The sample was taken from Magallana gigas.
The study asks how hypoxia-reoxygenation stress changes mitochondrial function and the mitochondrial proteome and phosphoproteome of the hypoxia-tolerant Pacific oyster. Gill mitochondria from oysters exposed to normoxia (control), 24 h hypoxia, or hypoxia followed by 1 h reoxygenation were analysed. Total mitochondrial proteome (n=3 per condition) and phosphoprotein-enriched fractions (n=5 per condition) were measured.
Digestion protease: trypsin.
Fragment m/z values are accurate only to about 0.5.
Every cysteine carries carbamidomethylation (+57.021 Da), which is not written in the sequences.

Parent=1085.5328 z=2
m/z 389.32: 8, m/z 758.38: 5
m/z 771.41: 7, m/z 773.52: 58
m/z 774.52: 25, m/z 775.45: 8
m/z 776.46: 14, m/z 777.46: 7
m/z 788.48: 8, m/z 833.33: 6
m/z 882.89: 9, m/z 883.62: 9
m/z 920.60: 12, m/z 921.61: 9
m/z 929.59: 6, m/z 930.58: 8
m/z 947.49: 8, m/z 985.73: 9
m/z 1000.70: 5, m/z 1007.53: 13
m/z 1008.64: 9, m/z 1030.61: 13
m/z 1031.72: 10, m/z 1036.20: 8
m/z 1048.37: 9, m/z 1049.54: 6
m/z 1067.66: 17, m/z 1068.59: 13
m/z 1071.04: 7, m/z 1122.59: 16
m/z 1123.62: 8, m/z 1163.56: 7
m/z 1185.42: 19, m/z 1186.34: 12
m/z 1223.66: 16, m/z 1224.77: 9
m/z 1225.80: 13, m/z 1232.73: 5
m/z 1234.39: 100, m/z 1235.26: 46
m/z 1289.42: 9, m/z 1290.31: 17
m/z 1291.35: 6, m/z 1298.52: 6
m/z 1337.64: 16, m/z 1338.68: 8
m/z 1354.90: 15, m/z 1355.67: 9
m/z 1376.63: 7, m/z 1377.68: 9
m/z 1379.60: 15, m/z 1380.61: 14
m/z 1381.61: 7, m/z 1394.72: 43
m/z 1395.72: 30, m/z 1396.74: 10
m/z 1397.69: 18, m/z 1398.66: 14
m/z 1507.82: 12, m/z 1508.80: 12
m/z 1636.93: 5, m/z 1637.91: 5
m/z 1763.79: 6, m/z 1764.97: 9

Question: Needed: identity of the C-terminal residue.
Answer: Lysine (K)

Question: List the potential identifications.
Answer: VTGFEELGNTDSFPTSVLEK
Estimated confidence: very strong, 99%

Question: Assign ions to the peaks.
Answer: y3 at 389.32; b7-H2O at 758.38; y7 at 773.52; y7 M+1 at 774.52; b7 at 776.46; b7 M+1 at 777.46; b8 at 833.33; y16++ at 883.62; y8 at 920.60; y8 M+1 at 921.61; b9-H2O at 929.59; b9-NH3 at 930.58; b9 at 947.49; y18++ at 985.73; y9 at 1007.53; y9 M+1 at 1008.64; b10-H2O at 1030.61; b10-H2O M+1 at 1031.72; y19++ at 1036.20; y10 at 1122.59; y10 M+1 at 1123.62; b11 at 1163.56; y11 at 1223.66; y11 M+1 at 1224.77; b12-H2O at 1232.73; y12 at 1337.64; y12 M+1 at 1338.68; y13-H2O at 1376.63; y13-NH3 at 1377.68; b13-H2O at 1379.60; y13 at 1394.72; y13 M+1 at 1395.72; b13 at 1397.69; b13 M+1 at 1398.66; y14 at 1507.82; y14 M+1 at 1508.80; y15 at 1636.93; y15 M+1 at 1637.91; b17-H2O at 1763.79

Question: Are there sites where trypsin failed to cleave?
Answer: Missed cleavages: none.

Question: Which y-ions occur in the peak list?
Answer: y3, y7, y8, y9, y10, y11, y12, y13, y14, y15, y16, y18 and y19.

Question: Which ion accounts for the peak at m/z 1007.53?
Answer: m/z 1007.53 is y9: the last 9 residues (SFPTSVLEK), charge 1+.

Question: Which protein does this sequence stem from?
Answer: Thioredoxin domain-containing protein C2F3.12c (CGI_10022531, K1QLQ6), residues 147 to 166 (other genes whose proteins hold it: 1).